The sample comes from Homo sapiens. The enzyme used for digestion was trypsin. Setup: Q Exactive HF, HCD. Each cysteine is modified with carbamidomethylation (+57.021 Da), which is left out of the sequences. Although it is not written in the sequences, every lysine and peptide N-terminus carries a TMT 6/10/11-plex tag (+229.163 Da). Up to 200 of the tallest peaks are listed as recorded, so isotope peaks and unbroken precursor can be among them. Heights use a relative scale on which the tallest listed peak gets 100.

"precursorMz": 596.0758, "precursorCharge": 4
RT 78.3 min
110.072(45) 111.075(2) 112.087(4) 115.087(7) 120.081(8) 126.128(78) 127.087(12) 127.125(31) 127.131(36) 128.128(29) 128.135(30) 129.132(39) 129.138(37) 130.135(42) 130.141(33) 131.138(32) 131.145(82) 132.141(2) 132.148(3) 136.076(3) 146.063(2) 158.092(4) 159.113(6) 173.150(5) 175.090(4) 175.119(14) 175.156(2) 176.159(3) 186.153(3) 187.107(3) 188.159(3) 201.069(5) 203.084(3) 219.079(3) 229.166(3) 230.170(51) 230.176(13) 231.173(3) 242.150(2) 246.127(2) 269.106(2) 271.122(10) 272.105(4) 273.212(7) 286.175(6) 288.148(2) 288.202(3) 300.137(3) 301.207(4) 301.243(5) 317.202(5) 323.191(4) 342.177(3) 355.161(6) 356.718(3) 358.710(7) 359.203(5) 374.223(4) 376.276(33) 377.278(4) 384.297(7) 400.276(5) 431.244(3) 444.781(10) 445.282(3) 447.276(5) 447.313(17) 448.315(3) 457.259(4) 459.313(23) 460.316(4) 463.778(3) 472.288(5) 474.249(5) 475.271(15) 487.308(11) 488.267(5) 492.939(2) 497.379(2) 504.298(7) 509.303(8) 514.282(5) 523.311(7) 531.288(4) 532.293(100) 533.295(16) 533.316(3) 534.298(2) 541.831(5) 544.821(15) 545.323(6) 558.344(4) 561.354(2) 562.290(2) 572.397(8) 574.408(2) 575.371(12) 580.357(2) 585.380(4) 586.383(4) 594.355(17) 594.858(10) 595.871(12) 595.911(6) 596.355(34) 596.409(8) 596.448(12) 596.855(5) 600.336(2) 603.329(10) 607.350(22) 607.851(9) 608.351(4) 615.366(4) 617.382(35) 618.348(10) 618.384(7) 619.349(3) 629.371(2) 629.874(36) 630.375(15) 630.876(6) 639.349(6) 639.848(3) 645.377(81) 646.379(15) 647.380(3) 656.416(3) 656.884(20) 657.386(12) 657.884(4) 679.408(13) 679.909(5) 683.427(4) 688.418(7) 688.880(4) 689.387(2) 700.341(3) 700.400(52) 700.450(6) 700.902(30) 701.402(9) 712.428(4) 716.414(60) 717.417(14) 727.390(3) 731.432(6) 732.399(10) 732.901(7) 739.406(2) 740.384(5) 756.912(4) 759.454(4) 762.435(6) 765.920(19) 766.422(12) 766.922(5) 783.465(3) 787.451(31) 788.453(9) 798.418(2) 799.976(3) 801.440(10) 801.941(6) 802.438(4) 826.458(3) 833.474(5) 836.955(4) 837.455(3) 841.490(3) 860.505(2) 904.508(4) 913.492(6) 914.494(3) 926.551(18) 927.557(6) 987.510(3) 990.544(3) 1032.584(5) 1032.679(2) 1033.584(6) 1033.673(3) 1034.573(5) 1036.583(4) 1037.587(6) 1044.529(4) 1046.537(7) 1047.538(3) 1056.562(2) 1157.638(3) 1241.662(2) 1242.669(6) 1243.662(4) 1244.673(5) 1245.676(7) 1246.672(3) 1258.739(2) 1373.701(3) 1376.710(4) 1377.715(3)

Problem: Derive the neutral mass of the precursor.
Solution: That works out to 2380.274 Da: (m/z − 1.00728) × 4.

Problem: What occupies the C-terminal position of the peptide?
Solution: Residue: lysine (K).

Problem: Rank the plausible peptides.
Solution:
#1 SGTGIAAMSVMRPEQIM[Oxidation]K (0.95)

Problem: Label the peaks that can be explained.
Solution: 112.087 is imm(R-NH3), 126.128 is tag reporter, 127.125 is tag reporter, 127.131 is tag reporter, 128.128 is tag reporter, 128.135 is tag reporter, 129.132 is tag reporter, 129.138 is tag reporter, 130.135 is tag reporter, 130.141 is tag reporter, 131.138 is tag reporter, 131.145 is tag reporter, 132.141 is tag reporter M+1, 132.148 is tag reporter M+1, 230.170 is whole tag, 231.173 is whole tag M+1, 242.150 is int(GIA), 317.202 is b1, 355.161 is int(PEQ), 374.223 is b2, 376.276 is y1, 377.278 is y1 M+1, 447.276 is a3, 457.259 is b3-H2O, 459.313 is y2-CH4SO, 460.316 is y2-CH4SO M+1, 474.249 is int(SVMR), 475.271 is b3, 504.298 is a4, 514.282 is b4-H2O, 523.311 is y2, 532.293 is b4, 533.295 is b4 M+1, 534.298 is b4 M+2, 572.397 is y3-CH4SO, 607.350 is y8-CH4SO 2+, 607.851 is y8-CH4SO 2+ M+1, 608.351 is y8-CH4SO 2+ M+2, 617.382 is a5, 618.384 is y3-H2O, 639.349 is y8 2+, 639.848 is y8 2+ M+1, 645.377 is b5, 646.379 is b5 M+1, 647.380 is b5 M+2, 656.884 is y9-CH4SO 2+, 657.386 is y9-CH4SO 2+ M+1, 657.884 is y9-CH4SO 2+ M+2, 688.418 is a6, 688.880 is y9 2+, 689.387 is y9 2+ M+1, 700.400 is y10-CH4SO 2+, 700.450 is y4-CH4SO, 700.902 is y10-CH4SO 2+ M+1, 701.402 is y10-CH4SO 2+ M+2, 716.414 is b6, 717.417 is b6 M+1, 732.399 is y10 2+, 732.901 is y10 2+ M+1, 759.454 is a7, 787.451 is b7, 788.453 is b7 M+1, 926.551 is y6-CH4SO, 927.557 is y6-CH4SO M+1, 987.510 is b9-H2O, 990.544 is y6
Likely interfering peptide: SKVDEAVAVLQAHQAK, charge 4, m/z 596.11; its peaks: 447.313 is y2, 575.371 is y3, 712.428 is y4, 783.465 is y5, 1258.739 is b8